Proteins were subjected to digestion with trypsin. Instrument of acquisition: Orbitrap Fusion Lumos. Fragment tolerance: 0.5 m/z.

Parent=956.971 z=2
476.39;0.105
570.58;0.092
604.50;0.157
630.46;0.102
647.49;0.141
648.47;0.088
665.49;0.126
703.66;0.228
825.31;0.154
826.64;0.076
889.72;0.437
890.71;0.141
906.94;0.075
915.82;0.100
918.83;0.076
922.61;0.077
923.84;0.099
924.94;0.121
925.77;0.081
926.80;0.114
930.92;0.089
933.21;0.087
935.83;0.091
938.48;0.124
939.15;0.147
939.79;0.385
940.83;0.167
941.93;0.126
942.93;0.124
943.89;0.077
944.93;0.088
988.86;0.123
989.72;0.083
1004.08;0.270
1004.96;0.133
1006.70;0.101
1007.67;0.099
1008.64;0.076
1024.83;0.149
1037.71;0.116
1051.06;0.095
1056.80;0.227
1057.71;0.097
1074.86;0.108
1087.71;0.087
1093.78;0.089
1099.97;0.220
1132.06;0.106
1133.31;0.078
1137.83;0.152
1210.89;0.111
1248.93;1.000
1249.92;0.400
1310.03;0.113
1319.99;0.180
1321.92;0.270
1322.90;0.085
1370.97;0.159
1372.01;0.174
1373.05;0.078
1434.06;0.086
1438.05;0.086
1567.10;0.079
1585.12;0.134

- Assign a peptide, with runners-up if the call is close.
  TYGGTNAPYVWVQFPGR
ID confidence: almost certain

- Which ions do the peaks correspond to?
  y10 at 1248.93, y7 at 889.72, y10 isotope at 1249.92, y6 at 703.66, y11 at 1319.99, y5 at 604.50, y15++ at 825.31, b10 at 1024.83, b7-H2O at 647.49, y7 isotope at 890.71, b14 at 1585.12, b7 at 665.49, y8 at 988.86, b11 at 1210.89, y4 at 476.39, b10-H2O at 1006.70, y12 at 1434.06, b13 at 1438.05, y8 isotope at 989.72, b14-H2O at 1567.10, y16++ at 906.94

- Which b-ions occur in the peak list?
  b7, b10, b11, b13 and b14.

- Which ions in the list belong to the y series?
  y4, y5, y6, y7, y8, y10, y11, y12, y15 and y16.